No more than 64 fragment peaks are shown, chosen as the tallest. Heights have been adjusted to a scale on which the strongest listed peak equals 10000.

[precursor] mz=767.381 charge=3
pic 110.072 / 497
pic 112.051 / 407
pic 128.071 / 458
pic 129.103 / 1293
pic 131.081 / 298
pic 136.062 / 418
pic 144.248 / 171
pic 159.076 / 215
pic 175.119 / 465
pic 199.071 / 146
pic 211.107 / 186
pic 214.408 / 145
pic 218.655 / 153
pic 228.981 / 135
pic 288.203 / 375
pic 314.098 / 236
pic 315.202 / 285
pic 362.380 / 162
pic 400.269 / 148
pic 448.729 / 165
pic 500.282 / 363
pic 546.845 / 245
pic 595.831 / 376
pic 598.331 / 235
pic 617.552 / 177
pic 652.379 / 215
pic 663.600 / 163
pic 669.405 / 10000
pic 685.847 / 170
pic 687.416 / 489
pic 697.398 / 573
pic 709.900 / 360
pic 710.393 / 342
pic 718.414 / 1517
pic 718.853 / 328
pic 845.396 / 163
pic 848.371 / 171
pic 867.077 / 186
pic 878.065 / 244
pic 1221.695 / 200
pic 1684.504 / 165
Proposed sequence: no peptide assigned
Precursor neutral mass: 2299.121 Da

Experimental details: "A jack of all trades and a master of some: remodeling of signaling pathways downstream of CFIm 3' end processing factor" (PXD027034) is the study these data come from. Biological source: Homo sapiens. Recorded for this sample: material: cultured cells (cell line). Instrument used: Q Exactive HF.